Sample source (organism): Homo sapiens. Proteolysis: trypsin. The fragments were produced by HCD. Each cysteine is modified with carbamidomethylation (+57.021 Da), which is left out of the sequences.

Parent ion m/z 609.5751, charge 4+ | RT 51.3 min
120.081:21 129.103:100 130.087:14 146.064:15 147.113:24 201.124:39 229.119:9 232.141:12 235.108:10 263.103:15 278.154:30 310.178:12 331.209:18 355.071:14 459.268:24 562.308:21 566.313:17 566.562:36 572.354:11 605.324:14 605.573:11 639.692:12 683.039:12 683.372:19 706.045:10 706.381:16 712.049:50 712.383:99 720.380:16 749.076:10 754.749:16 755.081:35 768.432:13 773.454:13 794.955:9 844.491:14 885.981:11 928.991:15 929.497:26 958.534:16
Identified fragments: 147.113 -> y1 | 278.154 -> y2 | 958.534 -> y16^2 | 683.039 -> y17^3 | 712.049 -> y18^3 | 754.749 -> y19^3 | 566.313 -> y19^4 | 129.103 -> y1-H2O | 130.087 -> y1-NH3 | 146.064 -> a1 | 605.324 -> precursor-NH3^4 | 566.562 -> y19^4 isotope | 605.573 -> precursor-NH3^4 isotope | 683.372 -> y17^3 isotope | 712.383 -> y18^3 isotope | 755.081 -> y19^3 isotope
Sequence: [Acetyl]-MKSMSQLAVLSRRWKPSEMK (probable, 90%)
Modifications: acetylation on the N-terminus; Monoisotopic mass: 2434.2647 Da; Backbone bonds with an ion: 6 of 19; Taxon: Homo sapiens; Observed mass: 2434.271 Da; Stretches of unproven order: S5-E18